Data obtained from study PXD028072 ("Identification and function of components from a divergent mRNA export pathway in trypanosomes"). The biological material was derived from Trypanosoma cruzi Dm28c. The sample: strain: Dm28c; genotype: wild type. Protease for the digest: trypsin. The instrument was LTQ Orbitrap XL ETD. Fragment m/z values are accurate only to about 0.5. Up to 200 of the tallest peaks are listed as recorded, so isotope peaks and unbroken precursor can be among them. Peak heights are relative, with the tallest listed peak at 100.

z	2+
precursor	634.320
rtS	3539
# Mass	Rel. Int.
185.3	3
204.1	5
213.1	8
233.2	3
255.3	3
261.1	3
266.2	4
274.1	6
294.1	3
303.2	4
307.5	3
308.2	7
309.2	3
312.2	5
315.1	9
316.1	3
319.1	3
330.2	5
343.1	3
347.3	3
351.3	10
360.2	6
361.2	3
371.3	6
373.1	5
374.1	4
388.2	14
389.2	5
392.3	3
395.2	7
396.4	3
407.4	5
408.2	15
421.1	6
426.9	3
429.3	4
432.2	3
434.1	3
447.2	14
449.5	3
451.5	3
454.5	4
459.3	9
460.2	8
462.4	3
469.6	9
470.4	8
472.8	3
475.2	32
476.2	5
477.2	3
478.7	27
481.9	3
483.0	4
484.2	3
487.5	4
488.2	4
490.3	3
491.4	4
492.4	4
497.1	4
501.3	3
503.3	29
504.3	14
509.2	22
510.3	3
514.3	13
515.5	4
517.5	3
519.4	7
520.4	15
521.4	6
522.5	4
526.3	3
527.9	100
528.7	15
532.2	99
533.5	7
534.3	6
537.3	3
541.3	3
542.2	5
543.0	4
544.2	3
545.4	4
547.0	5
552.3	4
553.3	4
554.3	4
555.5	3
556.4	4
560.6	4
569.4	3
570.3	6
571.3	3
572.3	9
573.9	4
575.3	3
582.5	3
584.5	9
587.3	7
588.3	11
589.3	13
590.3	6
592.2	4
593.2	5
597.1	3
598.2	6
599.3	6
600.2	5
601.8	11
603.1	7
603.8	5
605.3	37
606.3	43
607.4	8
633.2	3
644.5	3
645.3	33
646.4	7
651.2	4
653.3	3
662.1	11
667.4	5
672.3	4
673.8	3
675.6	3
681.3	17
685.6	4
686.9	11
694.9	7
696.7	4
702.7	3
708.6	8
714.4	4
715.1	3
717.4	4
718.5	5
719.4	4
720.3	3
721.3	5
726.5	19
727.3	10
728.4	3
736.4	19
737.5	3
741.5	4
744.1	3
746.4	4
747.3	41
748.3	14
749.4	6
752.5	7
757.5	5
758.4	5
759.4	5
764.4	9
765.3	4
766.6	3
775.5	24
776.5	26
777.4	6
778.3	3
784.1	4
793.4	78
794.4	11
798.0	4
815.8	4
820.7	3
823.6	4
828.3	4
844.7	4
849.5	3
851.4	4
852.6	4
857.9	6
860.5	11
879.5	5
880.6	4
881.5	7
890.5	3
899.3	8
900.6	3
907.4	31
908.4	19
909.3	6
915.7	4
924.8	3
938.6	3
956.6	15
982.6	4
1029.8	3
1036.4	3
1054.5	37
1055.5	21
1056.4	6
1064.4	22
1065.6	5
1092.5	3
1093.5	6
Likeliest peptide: [Gln->pyro-Glu]-QTVYGINTGFGK [very high, 99%]
Matched intensity: 31%
Precursor neutral mass: 1266.625 Da
Stretches of unproven order: Q1-T2, G11-K12
Assignments: y2 at 204.1, y3 at 351.3, y4 at 408.2, y5 at 509.2, y7 at 736.4, y8 at 793.4, y9 at 956.6, y9++ at 478.7, y10 at 1055.5, b2 at 213.1, b4 at 475.2, b5 at 532.2, b6 at 645.3, b8 at 860.5, b10 at 1064.4, y6-NH3 at 606.3, b3-H2O at 294.1, b5-H2O at 514.3, a4 at 447.2, b4 M+1 at 476.2, y5 M+1 at 510.3, b5-H2O M+1 at 515.5, y6-NH3 M+1 at 607.4, b6 M+1 at 646.4, y7 M+1 at 737.5, y8 M+1 at 794.4, y10 M+1 at 1056.4, b10 M+1 at 1065.6